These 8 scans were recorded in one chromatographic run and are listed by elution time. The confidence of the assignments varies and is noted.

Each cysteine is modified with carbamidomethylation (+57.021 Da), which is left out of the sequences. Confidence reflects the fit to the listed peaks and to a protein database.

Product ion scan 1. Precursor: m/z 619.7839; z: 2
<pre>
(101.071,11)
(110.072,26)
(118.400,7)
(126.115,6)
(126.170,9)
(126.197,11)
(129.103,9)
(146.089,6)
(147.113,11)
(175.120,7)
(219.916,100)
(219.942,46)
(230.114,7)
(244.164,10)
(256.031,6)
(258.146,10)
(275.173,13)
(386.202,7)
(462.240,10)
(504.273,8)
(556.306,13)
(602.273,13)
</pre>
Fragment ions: none
Candidate: unidentified

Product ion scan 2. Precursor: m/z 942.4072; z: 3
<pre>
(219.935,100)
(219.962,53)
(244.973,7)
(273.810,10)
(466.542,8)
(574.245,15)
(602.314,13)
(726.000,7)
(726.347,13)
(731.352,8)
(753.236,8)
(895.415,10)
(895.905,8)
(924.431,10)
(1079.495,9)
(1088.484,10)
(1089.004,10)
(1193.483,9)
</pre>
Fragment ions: none
Candidate: no peptide assigned

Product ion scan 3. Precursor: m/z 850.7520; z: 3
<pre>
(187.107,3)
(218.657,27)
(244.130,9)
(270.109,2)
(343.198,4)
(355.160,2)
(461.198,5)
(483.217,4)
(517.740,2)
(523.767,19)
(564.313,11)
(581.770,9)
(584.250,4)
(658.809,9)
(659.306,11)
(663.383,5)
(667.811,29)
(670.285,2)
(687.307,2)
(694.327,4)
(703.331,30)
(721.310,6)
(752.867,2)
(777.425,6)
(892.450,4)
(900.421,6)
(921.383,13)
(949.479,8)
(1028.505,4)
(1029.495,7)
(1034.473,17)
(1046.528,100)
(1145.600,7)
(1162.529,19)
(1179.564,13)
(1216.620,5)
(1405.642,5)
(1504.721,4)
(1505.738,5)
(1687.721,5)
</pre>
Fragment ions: none
Candidate: no peptide assigned

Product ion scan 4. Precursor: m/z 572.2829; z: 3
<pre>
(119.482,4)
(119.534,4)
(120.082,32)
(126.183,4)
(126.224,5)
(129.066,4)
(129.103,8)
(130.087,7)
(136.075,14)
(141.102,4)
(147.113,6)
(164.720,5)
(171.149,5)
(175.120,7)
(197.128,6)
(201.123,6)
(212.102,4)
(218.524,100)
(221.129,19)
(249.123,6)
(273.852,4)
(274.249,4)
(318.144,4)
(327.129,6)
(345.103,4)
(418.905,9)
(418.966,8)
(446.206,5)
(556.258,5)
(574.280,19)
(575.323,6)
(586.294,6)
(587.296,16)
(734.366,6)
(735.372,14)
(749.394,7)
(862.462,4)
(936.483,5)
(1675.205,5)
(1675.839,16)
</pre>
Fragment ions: none
Candidate: not identified

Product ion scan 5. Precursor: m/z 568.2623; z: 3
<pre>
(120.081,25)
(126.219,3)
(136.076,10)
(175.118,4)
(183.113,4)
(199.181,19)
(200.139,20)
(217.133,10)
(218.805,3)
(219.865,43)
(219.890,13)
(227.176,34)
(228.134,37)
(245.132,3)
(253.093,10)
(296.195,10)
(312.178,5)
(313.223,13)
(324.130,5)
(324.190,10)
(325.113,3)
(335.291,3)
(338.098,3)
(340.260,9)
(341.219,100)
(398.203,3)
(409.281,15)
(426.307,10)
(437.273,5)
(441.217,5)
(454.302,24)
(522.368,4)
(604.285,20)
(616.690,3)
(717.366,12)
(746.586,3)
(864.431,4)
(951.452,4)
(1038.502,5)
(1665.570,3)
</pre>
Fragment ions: none
Candidate: unknown

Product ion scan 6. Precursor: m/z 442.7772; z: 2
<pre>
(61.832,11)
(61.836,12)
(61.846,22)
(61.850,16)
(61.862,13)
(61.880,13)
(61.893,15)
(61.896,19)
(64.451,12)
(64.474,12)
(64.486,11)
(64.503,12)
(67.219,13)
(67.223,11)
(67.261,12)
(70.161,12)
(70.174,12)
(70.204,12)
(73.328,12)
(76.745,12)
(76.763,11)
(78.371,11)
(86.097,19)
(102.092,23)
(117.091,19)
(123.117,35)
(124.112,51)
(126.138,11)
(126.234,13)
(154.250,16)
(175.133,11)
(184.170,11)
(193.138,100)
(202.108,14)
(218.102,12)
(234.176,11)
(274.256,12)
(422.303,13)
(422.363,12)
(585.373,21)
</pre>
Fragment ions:
585.373 y5
86.097 imm(L/I)
Candidate: LWGKKPR
Est. probability: 0.30
Other possibilities: other (0.70)

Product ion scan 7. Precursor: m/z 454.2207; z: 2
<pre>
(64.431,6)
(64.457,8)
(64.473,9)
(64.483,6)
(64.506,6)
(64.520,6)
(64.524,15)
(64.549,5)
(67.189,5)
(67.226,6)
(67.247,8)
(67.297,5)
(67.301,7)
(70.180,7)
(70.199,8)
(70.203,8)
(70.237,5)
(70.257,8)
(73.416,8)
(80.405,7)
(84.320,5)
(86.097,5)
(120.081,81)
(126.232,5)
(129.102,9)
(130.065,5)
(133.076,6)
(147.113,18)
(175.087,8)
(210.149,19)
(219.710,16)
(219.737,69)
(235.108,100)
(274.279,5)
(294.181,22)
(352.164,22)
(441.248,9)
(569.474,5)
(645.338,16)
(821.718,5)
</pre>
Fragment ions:
147.113 y1 +K
294.181 y2 +F
441.248 y3 +F
645.338 y5 +GF
129.102 y1-H2O
235.108 a2
352.164 internal FGF
120.081 imm(F)
Candidate: DFGFFFK
Est. probability: 0.75
Other possibilities: other (0.25)

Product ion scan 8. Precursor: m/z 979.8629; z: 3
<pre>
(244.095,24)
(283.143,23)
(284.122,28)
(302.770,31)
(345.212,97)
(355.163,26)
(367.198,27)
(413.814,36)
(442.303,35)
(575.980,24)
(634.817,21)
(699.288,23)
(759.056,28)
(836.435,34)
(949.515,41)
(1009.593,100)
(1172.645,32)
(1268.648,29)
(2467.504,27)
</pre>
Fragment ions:
442.303 y4
1009.593 y9
1172.645 y10 +Y
836.435 b9
949.515 b10 +L
1268.648 b13 +GFD
634.817 b13 2+
Candidate: HPSLSTAAALGFDIIAAEYPELDLPVVK
Est. probability: 0.60
Other possibilities: other (0.40)

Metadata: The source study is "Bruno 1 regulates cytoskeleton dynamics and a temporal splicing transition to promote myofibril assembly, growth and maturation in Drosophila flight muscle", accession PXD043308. Sampled organism(s): Drosophila melanogaster. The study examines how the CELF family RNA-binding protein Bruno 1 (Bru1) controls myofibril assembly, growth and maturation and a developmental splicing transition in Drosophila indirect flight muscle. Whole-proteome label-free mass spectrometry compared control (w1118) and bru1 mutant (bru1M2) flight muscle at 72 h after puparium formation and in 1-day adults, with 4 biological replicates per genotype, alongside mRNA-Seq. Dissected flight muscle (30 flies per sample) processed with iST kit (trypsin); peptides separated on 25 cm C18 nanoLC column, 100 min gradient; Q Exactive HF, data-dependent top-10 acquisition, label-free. The sample: material: flight muscle. Enzyme used for proteolysis: trypsin. Spectra from Q Exactive HF, fragmentation method HCD.